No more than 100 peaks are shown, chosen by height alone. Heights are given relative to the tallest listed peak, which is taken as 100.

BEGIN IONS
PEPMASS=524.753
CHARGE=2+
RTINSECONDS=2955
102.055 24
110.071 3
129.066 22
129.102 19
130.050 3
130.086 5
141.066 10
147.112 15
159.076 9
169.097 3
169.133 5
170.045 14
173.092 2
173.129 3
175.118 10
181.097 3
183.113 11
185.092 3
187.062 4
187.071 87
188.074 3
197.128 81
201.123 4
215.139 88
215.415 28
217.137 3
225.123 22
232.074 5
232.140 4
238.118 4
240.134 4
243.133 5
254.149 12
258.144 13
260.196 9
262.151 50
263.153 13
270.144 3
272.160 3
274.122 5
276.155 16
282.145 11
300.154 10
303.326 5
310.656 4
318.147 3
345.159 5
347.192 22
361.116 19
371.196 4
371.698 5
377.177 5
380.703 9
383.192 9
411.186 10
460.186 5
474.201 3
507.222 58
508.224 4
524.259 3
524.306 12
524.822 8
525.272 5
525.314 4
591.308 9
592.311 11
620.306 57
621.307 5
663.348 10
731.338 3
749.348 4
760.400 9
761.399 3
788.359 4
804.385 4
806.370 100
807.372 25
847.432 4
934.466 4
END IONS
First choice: EIGEIC[Carbamidomethyl]AEK
Confidence: very strong, 99%
Modifications: carbamidomethylation on C6 | Elemental formula: C43H73N11O17S | Cleavages seen: 7 of 8 | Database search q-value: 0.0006
Peaks accounted for:
806.370: y7+
215.139: a2+
187.071: int(GE)
507.222: y4+
620.306: y5+
807.372: y7+ M+1
102.055: a1+
225.123: b2-H2O+
347.192: y3+
361.116: int(C[Carbamidomethyl]AE)
129.102: y1-H2O+
276.155: y2+
147.112: y1+
258.144: y2-H2O+
282.145: b3-H2O+
300.154: b3+
411.186: b4-H2O+
159.076: int(GE-CO)
243.133: b2+
232.074: int(C[Carbamidomethyl]A)
621.307: y5+ M+1
460.186: int(GEIC[Carbamidomethyl])
345.159: int(IC[Carbamidomethyl]A)
130.086: y1-NH3+
274.122: int(IC[Carbamidomethyl])
508.224: y4+ M+1
788.359: y7-H2O+
749.348: y6+
310.656: y5++
272.160: a3+
731.338: y6-H2O+
474.201: int(EIC[Carbamidomethyl]A)
188.074: int(GE) M+1

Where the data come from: Conditions of this sample: organism: microbial mat metagenome (Epsilon- and Gammaproteobacteria); material: filamentous microbial biofilm; setting: shallow-water marine gas vent, about 3 m depth; extract: total protein, Laemmli buffer and urea, in-gel trypsin digest; method: label-free nanoLC-MS/MS, C18, Q Exactive HF, data-dependent acquisition. Proteins were subjected to digestion with trypsin.